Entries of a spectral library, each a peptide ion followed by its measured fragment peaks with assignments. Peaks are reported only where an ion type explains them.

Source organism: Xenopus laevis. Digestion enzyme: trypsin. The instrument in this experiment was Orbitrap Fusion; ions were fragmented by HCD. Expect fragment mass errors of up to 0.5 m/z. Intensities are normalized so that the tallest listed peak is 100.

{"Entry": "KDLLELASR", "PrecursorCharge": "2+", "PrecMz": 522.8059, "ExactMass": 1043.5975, "mz": [175.13, 226.06, 227.06, 244.10, 339.10, 357.23, 442.22, 446.22, 575.25, 576.16, 688.35, 712.36, 783.43, 801.38, 916.43], "intensity": [34, 29, 35, 40, 13, 22, 14, 37, 69, 30, 47, 7, 9, 66, 100], "annotation": ["y1", "b2-H2O", "b2-NH3", "b2", "b3-H2O", "b3", "a4", "y4", "y5", "y5 iso1", "y6", "b6", "b7", "y7", "y8"]}
P(correct): 0.99

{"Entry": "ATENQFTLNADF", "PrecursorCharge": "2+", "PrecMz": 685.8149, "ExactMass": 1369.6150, "mz": [120.20, 166.10, 281.05, 284.10, 416.13, 527.16, 544.17, 673.25, 691.22, 774.26, 792.27, 887.29, 888.44, 905.25, 1002.36, 1073.35, 1090.51], "intensity": [30, 100, 54, 28, 12, 17, 22, 13, 11, 21, 13, 9, 12, 7, 6, 6, 6], "annotation": ["imm F", "y1", "y2", "b3-H2O", "b4", "b5-NH3", "b5", "b6-H2O", "b6", "b7-H2O", "b7", "b8-H2O", "b8-NH3", "b8", "b9-NH3", "b10-NH3", "b10"]}
P(correct): 0.99